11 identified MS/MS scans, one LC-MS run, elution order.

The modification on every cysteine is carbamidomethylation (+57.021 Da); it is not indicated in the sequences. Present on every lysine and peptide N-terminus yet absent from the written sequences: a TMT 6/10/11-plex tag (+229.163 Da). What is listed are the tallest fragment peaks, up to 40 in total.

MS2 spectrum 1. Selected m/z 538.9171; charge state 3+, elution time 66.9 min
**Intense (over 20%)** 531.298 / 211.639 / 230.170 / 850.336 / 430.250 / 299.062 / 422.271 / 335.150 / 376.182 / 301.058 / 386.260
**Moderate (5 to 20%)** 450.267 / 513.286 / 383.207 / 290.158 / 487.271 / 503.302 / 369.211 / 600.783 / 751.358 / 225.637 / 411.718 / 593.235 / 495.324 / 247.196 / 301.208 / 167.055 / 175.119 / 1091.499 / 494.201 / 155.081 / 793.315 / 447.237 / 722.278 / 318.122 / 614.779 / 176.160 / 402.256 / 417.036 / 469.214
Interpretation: AETPHGAEEECR (confidence 99%)
Backbone bonds with an ion: 10 of 11
Source protein: Transforming acidic coiled-coil-containing protein 3 (TACC3, Q9Y6A5)
Location: 226-237
Measured neutral mass: 1613.729 Da
Stretches of unproven order: none
Assigned peaks: y1 at 175.119; whole tag at 230.170; b1 at 301.208; y2-NH3 at 318.122; y2 at 335.150; b5^2 at 383.207; a2 at 402.256; b6^2 at 411.718; b2 at 430.250; b7^2 at 447.237; y8^2 at 494.201; a3 at 503.302; b3-H2O at 513.286; b3 at 531.298; y4 at 593.235; y5 at 722.278; y6 at 793.315; y7 at 850.336

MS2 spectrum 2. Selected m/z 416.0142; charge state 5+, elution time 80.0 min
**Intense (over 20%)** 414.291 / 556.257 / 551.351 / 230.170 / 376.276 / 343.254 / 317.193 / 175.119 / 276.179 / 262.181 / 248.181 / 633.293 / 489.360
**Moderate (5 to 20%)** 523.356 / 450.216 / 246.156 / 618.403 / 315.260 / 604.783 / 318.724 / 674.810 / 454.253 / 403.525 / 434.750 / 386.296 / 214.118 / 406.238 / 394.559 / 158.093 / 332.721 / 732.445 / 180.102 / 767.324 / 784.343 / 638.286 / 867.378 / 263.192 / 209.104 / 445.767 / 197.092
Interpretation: IAHIM[+15.9949]GPPDRCEHAAR (confidence 99%)
Backbone bonds with an ion: 12 of 15
Source protein: Far upstream element-binding protein 2 (KHSRP, Q92945)
Location: 369-384
Measured neutral mass: 2075.035 Da
Stretches of unproven order: P8-D9, R10-E12
Assigned peaks: y1-NH3 at 158.093; y1 at 175.119; int. AH at 209.104; whole tag at 230.170; y2 at 246.156; b3^2 at 276.179; a1 at 315.260; y3 at 317.193; b4^2 at 332.721; b1 at 343.254; a2 at 386.296; y10^3 at 403.525; b5^2 at 406.238; b2 at 414.291; b6^2 at 434.750; y7^2 at 450.216; y4 at 454.253; a3 at 523.356; b3 at 551.351; y9^2 at 556.257; y10^2 at 604.783; y11^2 at 633.293

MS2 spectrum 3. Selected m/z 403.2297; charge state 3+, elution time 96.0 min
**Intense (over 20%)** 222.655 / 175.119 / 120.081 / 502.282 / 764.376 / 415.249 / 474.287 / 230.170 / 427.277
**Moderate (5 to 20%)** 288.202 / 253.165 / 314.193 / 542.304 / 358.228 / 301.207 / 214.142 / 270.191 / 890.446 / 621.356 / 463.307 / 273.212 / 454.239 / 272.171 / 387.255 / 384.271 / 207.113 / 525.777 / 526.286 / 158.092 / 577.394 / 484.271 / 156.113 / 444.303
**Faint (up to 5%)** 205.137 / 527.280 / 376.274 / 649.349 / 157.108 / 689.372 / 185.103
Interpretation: AGGSFDLRR (confidence 99%)
Backbone bonds with an ion: 7 of 8
Source protein: Synaptogyrin-2 (SYNGR2, O43760)
Location: 11-19
Measured neutral mass: 1206.667 Da
Stretches of unproven order: L7-R8
Assigned peaks: F immonium at 120.081; y1-H2O at 157.108; y1-NH3 at 158.092; y1 at 175.119; y3-NH3^2 at 214.142; y3^2 at 222.655; whole tag at 230.170; int. LR at 270.191; a1 at 273.212; b1 at 301.207; y2-NH3 at 314.193; b2 at 358.228; a3 at 387.255; b3 at 415.249; y3-NH3 at 427.277; y3 at 444.303; y8^2 at 454.239; a4 at 474.287; b4-H2O at 484.271; b4 at 502.282; y4-NH3 at 542.304; a5 at 621.356; b5 at 649.349; y5-NH3 at 689.372; b6 at 764.376; y8-NH3 at 890.446

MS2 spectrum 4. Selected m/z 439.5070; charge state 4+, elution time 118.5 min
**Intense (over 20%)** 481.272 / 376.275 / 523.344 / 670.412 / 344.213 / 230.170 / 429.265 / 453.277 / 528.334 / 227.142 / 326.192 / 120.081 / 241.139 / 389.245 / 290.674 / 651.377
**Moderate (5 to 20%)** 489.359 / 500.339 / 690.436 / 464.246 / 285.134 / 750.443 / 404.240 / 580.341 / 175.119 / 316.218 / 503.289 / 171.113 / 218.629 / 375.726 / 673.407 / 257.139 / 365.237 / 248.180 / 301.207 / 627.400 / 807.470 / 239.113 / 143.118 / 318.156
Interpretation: NHVAVPTHFFK (confidence 99%)
Backbone bonds with an ion: 9 of 10
Source protein: Endonuclease G, mitochondrial (ENDOG, Q14249)
Location: 221-231
Measured neutral mass: 1753.999 Da
Stretches of unproven order: P6-T7
Assigned peaks: F immonium at 120.081; int. VA-CO at 143.118; int. VA at 171.113; whole tag at 230.170; int. TH at 239.113; b2^2 at 241.139; int. HF-CO at 257.139; int. HF at 285.134; b3^2 at 290.674; a1 at 316.218; b4^2 at 326.192; b1 at 344.213; b5^2 at 375.726; y1 at 376.275; y4^2 at 404.240; a2 at 453.277; b2-NH3 at 464.246; b2 at 481.272; y6^2 at 503.289; y2 at 523.344; b3 at 580.341; b4 at 651.377; y3 at 670.412; b5 at 750.443; y4 at 807.470

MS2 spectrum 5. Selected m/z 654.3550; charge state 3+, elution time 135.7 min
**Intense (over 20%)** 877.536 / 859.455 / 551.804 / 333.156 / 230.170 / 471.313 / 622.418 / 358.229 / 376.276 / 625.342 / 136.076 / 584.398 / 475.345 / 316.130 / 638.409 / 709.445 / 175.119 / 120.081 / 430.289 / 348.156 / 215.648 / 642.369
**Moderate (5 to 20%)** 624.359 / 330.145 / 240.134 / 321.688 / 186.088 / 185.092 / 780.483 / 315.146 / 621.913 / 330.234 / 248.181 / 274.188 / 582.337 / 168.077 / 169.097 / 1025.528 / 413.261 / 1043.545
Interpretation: QLICDPSYIPDRVR (confidence 99%)
Backbone bonds with an ion: 9 of 13
Source protein: Rab GDP dissociation inhibitor alpha (GDI1, P31150)
Location: 279-292
Measured neutral mass: 1960.043 Da
Stretches of unproven order: C4-D5, P6-S7, Y8-I9, P10-D11
Assigned peaks: Y immonium at 136.076; y1 at 175.119; int. PS at 185.092; y3^2 at 215.648; whole tag at 230.170; y2 at 274.188; y5^2 at 321.688; int. PSY-H2O at 330.145; a1 at 330.234; int. PSY at 348.156; b1 at 358.229; y3-NH3 at 413.261; y3 at 430.289; b2 at 471.313; y9^2 at 551.804; b3 at 584.398; y5-H2O at 624.359; y5-NH3 at 625.342; y5 at 642.369; b5 at 859.455; b7-H2O at 1025.528; b7 at 1043.545

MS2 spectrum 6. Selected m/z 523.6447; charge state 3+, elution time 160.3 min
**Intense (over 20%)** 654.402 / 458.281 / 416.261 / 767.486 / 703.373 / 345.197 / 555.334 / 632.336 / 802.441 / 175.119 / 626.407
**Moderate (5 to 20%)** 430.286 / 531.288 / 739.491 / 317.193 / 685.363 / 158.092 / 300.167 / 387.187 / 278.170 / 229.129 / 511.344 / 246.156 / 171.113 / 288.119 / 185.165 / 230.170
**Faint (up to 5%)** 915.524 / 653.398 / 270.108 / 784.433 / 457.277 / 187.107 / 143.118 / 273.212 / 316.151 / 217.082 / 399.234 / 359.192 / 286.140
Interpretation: DIPVLVATDVAAR (confidence 99%)
Backbone bonds with an ion: 12 of 12
Source protein: ATP-dependent RNA helicase DDX42 (DDX42, Q86XP3)
Location: 548-560
Measured neutral mass: 1567.912 Da
Stretches of unproven order: none
Assigned peaks: int. VA-CO at 143.118; y1-NH3 at 158.092; int. VA at 171.113; y1 at 175.119; int. TD at 217.082; y2-NH3 at 229.129; whole tag at 230.170; y2 at 246.156; int. ATD-H2O at 270.108; int. DVA at 286.140; int. ATD at 288.119; y3-NH3 at 300.167; int. TDV at 316.151; y3 at 317.193; b1 at 345.197; int. VATD at 387.187; y4-NH3 at 399.234; y4 at 416.261; a2 at 430.286; b2 at 458.281; y5 at 531.288; b3 at 555.334; a4 at 626.407; y6 at 632.336; b4 at 654.402; y7-H2O at 685.363; y7 at 703.373; a5 at 739.491; b5 at 767.486; y8-H2O at 784.433; y8 at 802.441; y9 at 915.524

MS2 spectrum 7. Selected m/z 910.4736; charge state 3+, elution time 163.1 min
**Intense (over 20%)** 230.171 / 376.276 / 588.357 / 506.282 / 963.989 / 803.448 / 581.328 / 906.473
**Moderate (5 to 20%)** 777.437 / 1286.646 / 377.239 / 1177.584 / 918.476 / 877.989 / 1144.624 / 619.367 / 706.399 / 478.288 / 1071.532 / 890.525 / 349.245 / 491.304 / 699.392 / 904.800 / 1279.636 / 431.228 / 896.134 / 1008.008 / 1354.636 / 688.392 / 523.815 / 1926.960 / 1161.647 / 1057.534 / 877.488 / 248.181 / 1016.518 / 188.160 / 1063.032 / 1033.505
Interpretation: FEISAIRDLTTGYDDSQPDK (confidence 99%)
Backbone bonds with an ion: 15 of 19
Source protein: Phosphopentomutase (PGM2, Q96G03)
Location: 513-532
Measured neutral mass: 2728.399 Da
Stretches of unproven order: L9-T10, T11-Y13, S16-Q17
Assigned peaks: whole tag at 230.171; a1 at 349.245; y1 at 376.276; b1 at 377.239; a2 at 478.288; y2 at 491.304; b2 at 506.282; b7^2 at 523.815; b8^2 at 581.328; y3 at 588.357; b3 at 619.367; b10^2 at 688.392; y4-NH3 at 699.392; b4 at 706.399; b5 at 777.437; y5 at 803.448; b6 at 890.525; prec-NH3^3 at 904.800; b14^2 at 906.473; y6 at 918.476; b15^2 at 963.989; y7 at 1033.505; b17^2 at 1071.532; b8-NH3 at 1144.624; b8 at 1161.647; b19^2 at 1177.584; y10 at 1354.636; b15 at 1926.960

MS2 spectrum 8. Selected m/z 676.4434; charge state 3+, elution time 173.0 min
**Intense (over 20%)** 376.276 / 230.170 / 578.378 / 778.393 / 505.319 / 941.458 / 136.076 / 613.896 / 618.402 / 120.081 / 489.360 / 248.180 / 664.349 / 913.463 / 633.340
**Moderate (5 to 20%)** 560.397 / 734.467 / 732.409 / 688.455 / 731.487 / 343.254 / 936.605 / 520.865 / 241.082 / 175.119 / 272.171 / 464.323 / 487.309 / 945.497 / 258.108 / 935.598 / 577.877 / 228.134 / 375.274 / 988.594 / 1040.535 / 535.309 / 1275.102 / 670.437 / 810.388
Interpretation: LQKVLDALQAIK (confidence 99%)
Backbone bonds with an ion: 9 of 11
Source protein: Carbonic anhydrase 1 (CA1, P00915)
Location: 158-169
Measured neutral mass: 2026.308 Da
Stretches of unproven order: Q2-V4
Assigned peaks: whole tag at 230.170; b1 at 343.254; y1 at 376.276; b4^2 at 464.323; y2 at 489.360; b5^2 at 520.865; y3 at 560.397; b6^2 at 578.378; b7^2 at 613.896; b8^2 at 670.437; y4 at 688.455; b9^2 at 734.467
Probable co-eluting peptide: TFGENYVQELLEK/3 at m/z 676.71, with y2 at 505.319; b3 at 535.309; y3 at 618.402; b4 at 664.349; y4 at 731.487; b5 at 778.393; b6 at 941.458

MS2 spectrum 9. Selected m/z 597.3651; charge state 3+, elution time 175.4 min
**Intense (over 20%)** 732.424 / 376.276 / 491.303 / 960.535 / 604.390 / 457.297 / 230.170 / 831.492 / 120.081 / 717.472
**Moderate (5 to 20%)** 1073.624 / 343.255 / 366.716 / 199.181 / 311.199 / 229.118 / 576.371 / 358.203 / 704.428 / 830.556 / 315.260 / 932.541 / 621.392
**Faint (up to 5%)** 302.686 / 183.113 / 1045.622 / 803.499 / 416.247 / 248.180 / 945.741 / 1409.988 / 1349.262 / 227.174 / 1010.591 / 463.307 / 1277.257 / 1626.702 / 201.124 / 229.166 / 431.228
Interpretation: LNFQVELLLDK (confidence 99%)
Backbone bonds with an ion: 9 of 10
Source protein: Integrin alpha-V (ITGAV, P06756)
Location: 521-531
Measured neutral mass: 1789.073 Da
Stretches of unproven order: F3-Q4
Assigned peaks: F immonium at 120.081; int. LL-CO at 199.181; int. VE-CO at 201.124; int. LL at 227.174; int. VE at 229.118; whole tag at 230.170; a1 at 315.260; b1 at 343.255; y1 at 376.276; b2 at 457.297; y2 at 491.303; a3 at 576.371; y3 at 604.390; a4 at 704.428; y4 at 717.472; b4 at 732.424; a5 at 803.499; y5 at 830.556; b5 at 831.492; a6 at 932.541; b6 at 960.535; a7 at 1045.622; b7 at 1073.624

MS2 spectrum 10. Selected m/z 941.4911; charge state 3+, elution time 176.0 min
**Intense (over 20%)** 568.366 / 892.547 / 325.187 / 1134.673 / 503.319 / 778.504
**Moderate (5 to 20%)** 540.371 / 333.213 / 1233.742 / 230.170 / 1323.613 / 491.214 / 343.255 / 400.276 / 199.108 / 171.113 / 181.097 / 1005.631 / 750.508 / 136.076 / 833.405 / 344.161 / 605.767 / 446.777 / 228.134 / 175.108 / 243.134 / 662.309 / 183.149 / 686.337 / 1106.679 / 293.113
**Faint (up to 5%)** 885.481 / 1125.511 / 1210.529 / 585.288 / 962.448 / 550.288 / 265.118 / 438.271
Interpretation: LGPAPLNLEVPTYEFTSDDM[+15.9949]VIVG (confidence 90%)
Backbone bonds with an ion: 9 of 23
Source protein: Cytochrome b-c1 complex subunit Rieske, mitochondrial (UQCRFS1, P47985)
Location: 251-274
Measured neutral mass: 2821.451 Da
Stretches of unproven order: P3-A4, P5-L6, P11-I22, V23-G24
Assigned peaks: Y immonium at 136.076; int. PT-CO at 171.113; y2 at 175.108; int. PT-H2O at 181.097; int. PT at 199.108; int. LN at 228.134; whole tag at 230.170; int. LE at 243.134; int. TY at 265.118; int. YE at 293.113; int. PLN at 325.187; b1 at 343.255; b2 at 400.276; int. PLNL at 438.271; int. PTYE at 491.214; a4 at 540.371; b4 at 568.366; a6 at 750.508; b6 at 778.504; b7 at 892.547; b8 at 1005.631; a9 at 1106.679; b9 at 1134.673; y11-H2O at 1210.529; b10 at 1233.742

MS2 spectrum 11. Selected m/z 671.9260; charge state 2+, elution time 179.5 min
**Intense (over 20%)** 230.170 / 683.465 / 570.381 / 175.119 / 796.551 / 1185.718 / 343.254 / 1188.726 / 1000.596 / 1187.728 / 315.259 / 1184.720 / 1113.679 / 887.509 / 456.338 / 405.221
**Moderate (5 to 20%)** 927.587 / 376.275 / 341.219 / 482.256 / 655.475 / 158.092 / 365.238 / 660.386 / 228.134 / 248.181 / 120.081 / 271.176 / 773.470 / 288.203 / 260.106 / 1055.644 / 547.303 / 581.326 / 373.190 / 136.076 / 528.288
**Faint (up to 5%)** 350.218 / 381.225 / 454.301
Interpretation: LLNILMQLR (confidence 99%)
Backbone bonds with an ion: 8 of 8
Measured neutral mass: 1341.837 Da
Stretches of unproven order: none
Assigned peaks: y1-NH3 at 158.092; y1 at 175.119; int. LN at 228.134; whole tag at 230.170; int. MQ at 260.106; y2-NH3 at 271.176; y2 at 288.203; a1 at 315.259; int. LNI at 341.219; b1 at 343.254; int. LMQ at 373.190; int. LNIL at 454.301; b2 at 456.338; y4 at 547.303; b3 at 570.381; y5 at 660.386; b4 at 683.465; y6 at 773.470; b5 at 796.551; y7 at 887.509; b6 at 927.587; y8 at 1000.596; b7 at 1055.644

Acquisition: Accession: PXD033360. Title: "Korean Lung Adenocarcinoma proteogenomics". Source species: Homo sapiens. Sample details: material: lung tissue; clinical group: never-smoker lung adenocarcinoma without EGFR or ALK alteration; extract: tryptic peptides, high-pH reversed-phase fraction, global proteome; fraction: 19. Digest: trypsin. Instrument = Q Exactive; fragmentation = HCD.